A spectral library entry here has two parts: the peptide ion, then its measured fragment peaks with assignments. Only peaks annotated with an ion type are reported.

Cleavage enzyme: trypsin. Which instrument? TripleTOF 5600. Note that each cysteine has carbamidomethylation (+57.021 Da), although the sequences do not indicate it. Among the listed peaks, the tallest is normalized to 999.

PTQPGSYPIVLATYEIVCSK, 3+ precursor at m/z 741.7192
moz = 136.076 h = 101 id = immonium Y
moz = 183.152 h = 91 id = int(PI-CO)
moz = 211.146 h = 87 id = int(PI)
moz = 234.145 h = 303 id = y2
moz = 293.115 h = 133 id = int(YE)
moz = 309.159 h = 165 id = b3-H2O
moz = 327.169 h = 220 id = b3
moz = 377.143 h = 87 id = y3-NH3
moz = 394.174 h = 999 id = y3
moz = 493.243 h = 462 id = y4
moz = 550.252 h = 106 id = b6-H2O
moz = 568.278 h = 160 id = b6
moz = 606.331 h = 445 id = y5
moz = 713.325 h = 151 id = b7-H2O
moz = 731.334 h = 536 id = b7
moz = 828.384 h = 238 id = b8
moz = 898.438 h = 339 id = y7
moz = 923.458 h = 132 id = b9-H2O
moz = 940.490 h = 87 id = y17-NH3^2+
moz = 941.478 h = 330 id = b9
moz = 999.496 h = 903 id = y8
moz = 1023.530 h = 101 id = b10-NH3
moz = 1040.539 h = 362 id = b10
moz = 1070.526 h = 459 id = y9
moz = 1153.626 h = 339 id = b11
moz = 1183.611 h = 234 id = y10
moz = 1224.672 h = 202 id = b12
moz = 1282.700 h = 100 id = y11
moz = 1307.708 h = 110 id = b13-H2O
moz = 1325.706 h = 284 id = b13
moz = 1617.828 h = 196 id = b15
moz = 1730.910 h = 367 id = b16
Assignment confidence: 99%

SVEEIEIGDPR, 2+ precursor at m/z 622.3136
moz = 159.113 h = 161 id = a2
moz = 255.145 h = 129 id = y2-NH3
moz = 259.093 h = 232 id = int(EE)
moz = 272.176 h = 999 id = y2
moz = 316.154 h = 77 id = b3
moz = 444.220 h = 77 id = y4
moz = 445.199 h = 110 id = b4
moz = 557.310 h = 232 id = y5
moz = 686.352 h = 415 id = y6
moz = 687.328 h = 80 id = b6
moz = 799.440 h = 155 id = y7
moz = 800.420 h = 77 id = b7
moz = 972.472 h = 103 id = b9
moz = 1057.519 h = 180 id = y9
Assignment confidence: 99%

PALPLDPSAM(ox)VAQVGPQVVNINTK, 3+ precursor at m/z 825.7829
moz = 101.072 h = 91 id = immonium Q
moz = 282.183 h = 340 id = b3
moz = 283.139 h = 117 id = int(GPQ)
moz = 362.204 h = 200 id = y3
moz = 382.210 h = 96 id = int(QVGP)
moz = 403.165 h = 106 id = int(PSAM(ox))
moz = 475.283 h = 94 id = y4
moz = 492.324 h = 154 id = b5
moz = 535.312 h = 190 id = y10^2+
moz = 584.836 h = 99 id = y11^2+
moz = 589.334 h = 334 id = y5
moz = 607.344 h = 504 id = b6
moz = 688.398 h = 230 id = y6
moz = 787.459 h = 174 id = y7
moz = 862.473 h = 264 id = b9
moz = 995.542 h = 104 id = y9-NH3
moz = 1009.511 h = 331 id = b10
moz = 1012.579 h = 301 id = y9
moz = 1052.583 h = 126 id = y10-NH3
moz = 1069.597 h = 999 id = y10
moz = 1097.569 h = 97 id = y21^2+
moz = 1108.575 h = 230 id = b11
moz = 1168.662 h = 110 id = y11
moz = 1179.602 h = 337 id = b12
moz = 1296.735 h = 144 id = y12
moz = 1307.677 h = 187 id = b13
moz = 1406.740 h = 822 id = b14
moz = 1463.731 h = 97 id = b15
Assignment confidence: 99%